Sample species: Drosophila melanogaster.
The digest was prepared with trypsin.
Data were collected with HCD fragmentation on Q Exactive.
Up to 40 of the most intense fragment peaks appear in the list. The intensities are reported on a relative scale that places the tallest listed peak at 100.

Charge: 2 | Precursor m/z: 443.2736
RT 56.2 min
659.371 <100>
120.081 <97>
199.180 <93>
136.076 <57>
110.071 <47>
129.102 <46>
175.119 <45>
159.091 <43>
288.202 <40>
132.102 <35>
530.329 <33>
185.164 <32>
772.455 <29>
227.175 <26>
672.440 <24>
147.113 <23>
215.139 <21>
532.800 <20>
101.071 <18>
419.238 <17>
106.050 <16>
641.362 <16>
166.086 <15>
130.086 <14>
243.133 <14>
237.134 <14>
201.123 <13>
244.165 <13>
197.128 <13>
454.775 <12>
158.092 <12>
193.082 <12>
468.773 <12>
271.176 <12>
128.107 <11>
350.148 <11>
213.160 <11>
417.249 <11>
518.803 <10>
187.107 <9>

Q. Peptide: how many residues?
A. Residues: 7.

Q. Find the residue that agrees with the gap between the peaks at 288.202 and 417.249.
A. Measured gap 129.047 versus residue mass 129.043: a match to glutamate (E).

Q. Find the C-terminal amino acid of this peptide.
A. That is arginine (R).

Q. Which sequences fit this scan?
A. {"LLEIELR": 0.99}

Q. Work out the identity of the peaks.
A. 158.092 -> y1-NH3, 175.119 -> y1, 199.180 -> a2, 227.175 -> b2, 271.176 -> y2-NH3, 288.202 -> y2, 417.249 -> y3, 530.329 -> y4, 641.362 -> y5-H2O, 659.371 -> y5, 772.455 -> y6

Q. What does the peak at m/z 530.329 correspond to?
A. That peak, m/z 530.329, is y4: the last 4 residues (IELR), charge 1+.

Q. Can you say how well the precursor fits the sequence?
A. Error in ppm: -0.5 (calculated m/z 443.2738).

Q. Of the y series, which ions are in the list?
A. y1, y2, y3, y4, y5 and y6.